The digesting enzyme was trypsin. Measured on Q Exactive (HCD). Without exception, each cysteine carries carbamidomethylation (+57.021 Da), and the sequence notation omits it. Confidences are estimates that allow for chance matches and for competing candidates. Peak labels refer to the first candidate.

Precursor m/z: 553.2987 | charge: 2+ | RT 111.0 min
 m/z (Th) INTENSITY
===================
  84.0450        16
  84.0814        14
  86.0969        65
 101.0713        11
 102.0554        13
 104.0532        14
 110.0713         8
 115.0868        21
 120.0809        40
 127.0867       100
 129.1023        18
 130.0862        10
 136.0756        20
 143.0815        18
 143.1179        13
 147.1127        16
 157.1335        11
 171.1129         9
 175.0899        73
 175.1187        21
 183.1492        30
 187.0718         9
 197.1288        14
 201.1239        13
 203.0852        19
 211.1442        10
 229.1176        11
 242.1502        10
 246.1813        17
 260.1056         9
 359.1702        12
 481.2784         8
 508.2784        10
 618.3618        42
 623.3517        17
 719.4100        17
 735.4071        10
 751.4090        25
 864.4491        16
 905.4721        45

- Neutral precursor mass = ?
  That works out to 1104.583 Da: (m/z − 1.00728) × 2.

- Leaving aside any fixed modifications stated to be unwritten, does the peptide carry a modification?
  Negative.

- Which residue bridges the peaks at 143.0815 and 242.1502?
  A residue mass of 99.0684, that of valine (V), matches the observed gap of 99.0687.

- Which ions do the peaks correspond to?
  120.0809  immonium F
115.0868  a2
129.1023  y1-H2O
143.0815  b2
246.1813  y2
147.1127  y1
864.4491  y7
84.0450  immonium E-H2O
84.0814  immonium K-NH3
102.0554  immonium E
101.0713  immonium Q
130.0862  y1-NH3
242.1502  b3
508.2784  y4
735.4071  y6

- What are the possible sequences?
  {"AAVEQVFDVK": "99%"}
Probable second peptide in the scan: AMGETPFNLK (2+, m/z 554.28): b2 203.0852, b3 260.1056, y5 618.3618, y6 719.4100, y8 905.4721